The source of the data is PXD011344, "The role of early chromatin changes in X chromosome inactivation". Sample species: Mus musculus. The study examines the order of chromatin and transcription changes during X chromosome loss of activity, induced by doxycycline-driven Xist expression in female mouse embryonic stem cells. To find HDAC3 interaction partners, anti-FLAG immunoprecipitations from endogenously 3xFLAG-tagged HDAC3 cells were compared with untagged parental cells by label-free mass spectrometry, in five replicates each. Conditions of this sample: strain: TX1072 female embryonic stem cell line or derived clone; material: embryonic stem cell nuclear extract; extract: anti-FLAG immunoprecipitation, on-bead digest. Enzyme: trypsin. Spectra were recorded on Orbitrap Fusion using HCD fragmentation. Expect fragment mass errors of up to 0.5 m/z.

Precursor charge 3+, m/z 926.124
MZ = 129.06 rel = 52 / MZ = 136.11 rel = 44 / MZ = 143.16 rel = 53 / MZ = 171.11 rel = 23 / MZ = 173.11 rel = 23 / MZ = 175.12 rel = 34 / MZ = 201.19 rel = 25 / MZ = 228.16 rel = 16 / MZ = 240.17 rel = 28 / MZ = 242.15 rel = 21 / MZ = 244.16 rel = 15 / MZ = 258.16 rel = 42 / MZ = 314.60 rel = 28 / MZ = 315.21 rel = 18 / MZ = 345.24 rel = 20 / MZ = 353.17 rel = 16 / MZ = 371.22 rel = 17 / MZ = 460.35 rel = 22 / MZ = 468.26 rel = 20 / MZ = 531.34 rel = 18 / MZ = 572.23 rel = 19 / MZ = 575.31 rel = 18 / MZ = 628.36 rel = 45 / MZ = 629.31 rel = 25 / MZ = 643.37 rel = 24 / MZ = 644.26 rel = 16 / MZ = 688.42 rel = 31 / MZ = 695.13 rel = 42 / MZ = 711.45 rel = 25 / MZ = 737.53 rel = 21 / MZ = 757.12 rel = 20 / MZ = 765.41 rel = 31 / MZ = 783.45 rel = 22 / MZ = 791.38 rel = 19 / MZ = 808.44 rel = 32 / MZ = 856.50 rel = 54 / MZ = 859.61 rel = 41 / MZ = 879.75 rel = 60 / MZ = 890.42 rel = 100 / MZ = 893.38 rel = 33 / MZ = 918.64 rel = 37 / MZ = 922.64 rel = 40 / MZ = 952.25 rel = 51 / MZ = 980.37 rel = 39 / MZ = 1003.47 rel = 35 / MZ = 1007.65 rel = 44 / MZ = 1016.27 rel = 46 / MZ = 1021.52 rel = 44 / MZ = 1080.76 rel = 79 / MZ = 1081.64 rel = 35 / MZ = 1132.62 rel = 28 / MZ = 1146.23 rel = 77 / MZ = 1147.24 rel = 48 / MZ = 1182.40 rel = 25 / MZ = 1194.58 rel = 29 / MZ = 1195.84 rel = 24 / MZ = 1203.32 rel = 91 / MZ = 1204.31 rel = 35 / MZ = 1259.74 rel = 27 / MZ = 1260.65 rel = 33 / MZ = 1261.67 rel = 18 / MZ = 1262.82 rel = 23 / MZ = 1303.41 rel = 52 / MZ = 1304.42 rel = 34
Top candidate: GISLNMEQWSQLKEQ(deam)ISDIDDAVR 55%; or GISLNMEQWSQLKEQISDIDDAVR as its M+1 isotope 30%; or GISLNMEQWSQ(deam)LKEQISDIDDAVR 10%
Protein match: Activated RNA polymerase II transcriptional coactivator p15 (Sub1, P11031)
Location: 102-125
Species: Mus musculus
Fragment matches under the best match: 890.42 y8; 1203.32 y20^2; 1080.76 y18^2; 143.16 a2; 1303.41 y22^2; 952.25 y16^2; 1016.27 y17^2; 258.16 b3; 695.13 y12^2; 859.61 y15^2; 1003.47 y9; 175.12 y1; 688.42 y6; 1194.58 y20-H2O^2; 1132.62 y10; 240.17 b3-H2O; 171.11 b2; 173.11 y3^2; 460.35 y4; 345.24 y3; 468.26 b5-NH3; 575.31 y5; 371.22 b4; 353.17 b4-H2O